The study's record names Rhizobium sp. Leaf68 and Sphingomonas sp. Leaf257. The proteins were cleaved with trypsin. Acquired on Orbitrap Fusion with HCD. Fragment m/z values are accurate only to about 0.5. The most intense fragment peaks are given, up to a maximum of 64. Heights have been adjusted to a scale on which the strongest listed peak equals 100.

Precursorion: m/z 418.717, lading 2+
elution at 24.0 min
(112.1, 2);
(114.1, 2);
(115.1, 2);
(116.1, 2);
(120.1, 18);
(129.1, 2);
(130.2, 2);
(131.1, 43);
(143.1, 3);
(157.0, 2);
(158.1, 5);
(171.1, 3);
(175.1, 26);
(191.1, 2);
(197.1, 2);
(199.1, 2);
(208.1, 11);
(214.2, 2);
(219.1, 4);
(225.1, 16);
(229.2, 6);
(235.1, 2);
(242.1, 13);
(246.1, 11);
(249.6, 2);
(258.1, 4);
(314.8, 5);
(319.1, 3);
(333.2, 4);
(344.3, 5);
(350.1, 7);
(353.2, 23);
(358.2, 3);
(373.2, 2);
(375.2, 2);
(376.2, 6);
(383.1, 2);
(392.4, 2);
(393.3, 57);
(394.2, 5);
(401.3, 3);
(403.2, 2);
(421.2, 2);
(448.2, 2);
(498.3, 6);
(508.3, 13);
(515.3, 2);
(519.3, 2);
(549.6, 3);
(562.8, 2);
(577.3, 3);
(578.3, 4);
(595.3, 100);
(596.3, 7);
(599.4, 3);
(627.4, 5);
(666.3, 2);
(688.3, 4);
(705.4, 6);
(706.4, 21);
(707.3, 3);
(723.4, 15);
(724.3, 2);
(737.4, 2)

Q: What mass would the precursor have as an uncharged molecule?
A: The calculation (m/z − 1.00728) × 2 returns 835.419 Da.

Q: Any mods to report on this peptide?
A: No, none.

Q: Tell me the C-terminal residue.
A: Arginine, i.e. R.

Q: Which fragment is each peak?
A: y5 = 595.3, y3 = 393.3, y1 = 175.1, y6-H2O^2 = 353.2, y6-NH3 = 706.4, F immonium = 120.1, b2-NH3 = 225.1, y6 = 723.4, y4 = 508.3, b2 = 242.1, y2 = 246.1, y5 iso1 = 596.3, y3-NH3 = 376.2, y2-NH3 = 229.2, y6-H2O = 705.4, y3 iso1 = 394.2, y5-NH3 = 578.3, y5-H2O = 577.3, y6-NH3 iso1 = 707.3, a2 = 214.2, y6 iso1 = 724.3

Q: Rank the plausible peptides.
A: LQSDFAR (prob. 0.99)

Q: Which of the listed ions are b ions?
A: b2.

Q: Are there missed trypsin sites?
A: Missed sites: 0.

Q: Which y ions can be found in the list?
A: y1, y2, y3, y4, y5 and y6.

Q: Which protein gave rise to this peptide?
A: TIGR01841 family phasin (phaP, A0A7Y7QUJ0, Sphingomonas sanguinis), residues 311 to 317 (not unique: other genes encoding it, 3).